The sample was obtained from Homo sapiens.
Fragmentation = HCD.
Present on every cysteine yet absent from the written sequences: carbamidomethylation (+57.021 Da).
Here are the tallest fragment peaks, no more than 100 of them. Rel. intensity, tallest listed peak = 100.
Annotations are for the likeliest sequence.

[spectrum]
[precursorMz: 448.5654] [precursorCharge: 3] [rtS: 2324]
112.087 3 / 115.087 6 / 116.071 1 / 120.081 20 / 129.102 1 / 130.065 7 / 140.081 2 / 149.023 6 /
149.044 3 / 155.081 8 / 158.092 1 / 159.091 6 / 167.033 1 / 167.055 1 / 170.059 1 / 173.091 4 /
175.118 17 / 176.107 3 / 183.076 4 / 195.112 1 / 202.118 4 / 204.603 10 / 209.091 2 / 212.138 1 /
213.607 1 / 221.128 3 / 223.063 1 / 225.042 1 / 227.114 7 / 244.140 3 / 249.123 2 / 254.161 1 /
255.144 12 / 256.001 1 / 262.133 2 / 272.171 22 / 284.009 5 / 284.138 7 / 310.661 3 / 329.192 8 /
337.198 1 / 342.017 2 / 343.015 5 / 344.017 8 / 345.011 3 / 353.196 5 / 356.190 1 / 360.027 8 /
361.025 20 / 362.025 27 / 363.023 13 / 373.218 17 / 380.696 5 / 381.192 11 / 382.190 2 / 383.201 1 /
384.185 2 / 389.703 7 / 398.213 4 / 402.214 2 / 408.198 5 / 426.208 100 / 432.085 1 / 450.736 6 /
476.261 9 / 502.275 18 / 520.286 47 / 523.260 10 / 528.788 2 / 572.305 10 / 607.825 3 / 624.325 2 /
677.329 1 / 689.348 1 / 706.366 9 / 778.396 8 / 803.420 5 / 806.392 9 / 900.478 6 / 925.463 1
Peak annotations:
112.09	imm. R-NH3
120.08	imm. F
158.09	y1-NH3
159.09	imm. W
173.09	a2
175.12	y1
183.08	b2-H2O
195.11	internal PP
213.61	b4-H2O²⁺
221.13	internal FT-CO
244.14	internal SR
249.12	internal FT
254.16	y2-H2O
255.14	y2-NH3
262.13	b5-H2O²⁺
272.17	y2
284.14	internal PW
310.66	b6-H2O²⁺
356.19	y3-NH3
373.22	y3
381.19	internal PPW
402.21	y6²⁺
426.21	b4-H2O
450.74	y7²⁺
502.28	y4-H2O
520.29	y4
523.26	b5-H2O
528.79	y8²⁺
572.31	y9²⁺
607.83	y10²⁺
706.37	y5
803.42	y6
806.39	b7-H2O
900.48	y7
Peptide call: EASRPPWFTPR, near certain, 99%
Calculated monoisotopic mass: 1342.6782 Da
Intensity explained: 63%
Bond coverage: 10 of 10
Source protein: Ubiquitin carboxyl-terminal hydrolase 38 (USP38, Q8NB14)
Taxon: Homo sapiens
Observed mass: 1342.674 Da
Stretches of unproven order: none